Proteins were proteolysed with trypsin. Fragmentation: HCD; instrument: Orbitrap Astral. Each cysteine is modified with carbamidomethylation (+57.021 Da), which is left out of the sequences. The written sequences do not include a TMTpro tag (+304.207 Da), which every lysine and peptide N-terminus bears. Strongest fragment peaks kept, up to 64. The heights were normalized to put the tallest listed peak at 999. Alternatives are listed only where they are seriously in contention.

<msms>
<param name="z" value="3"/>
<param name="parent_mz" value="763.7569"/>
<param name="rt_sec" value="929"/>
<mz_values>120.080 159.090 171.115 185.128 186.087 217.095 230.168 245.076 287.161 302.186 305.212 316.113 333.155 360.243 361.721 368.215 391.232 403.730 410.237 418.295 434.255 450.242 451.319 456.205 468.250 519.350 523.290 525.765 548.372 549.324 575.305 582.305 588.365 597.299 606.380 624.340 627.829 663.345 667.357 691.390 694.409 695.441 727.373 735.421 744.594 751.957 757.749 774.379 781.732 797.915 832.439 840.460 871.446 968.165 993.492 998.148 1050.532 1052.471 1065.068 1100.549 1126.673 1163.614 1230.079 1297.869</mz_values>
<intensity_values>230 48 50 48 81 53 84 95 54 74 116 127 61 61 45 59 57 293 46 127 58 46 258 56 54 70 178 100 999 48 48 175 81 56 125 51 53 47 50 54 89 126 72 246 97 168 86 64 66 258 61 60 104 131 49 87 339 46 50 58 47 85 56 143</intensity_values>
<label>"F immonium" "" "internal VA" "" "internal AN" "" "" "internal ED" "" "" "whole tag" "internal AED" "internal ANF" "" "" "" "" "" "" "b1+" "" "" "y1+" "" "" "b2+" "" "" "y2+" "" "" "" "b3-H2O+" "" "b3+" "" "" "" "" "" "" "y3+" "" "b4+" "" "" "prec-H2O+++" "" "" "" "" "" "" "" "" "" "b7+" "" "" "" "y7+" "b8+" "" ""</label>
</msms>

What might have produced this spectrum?
ITSEAEDLVANFFPK - confident, 99%

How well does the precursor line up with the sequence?
Using the theoretical m/z of 763.7589, one obtains an error of -2.7 ppm.

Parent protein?
Proteasome activator complex subunit 3 (PSME3, P61289), residues 22 to 36.

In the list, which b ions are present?
b1, b2, b3, b4, b7 and b8.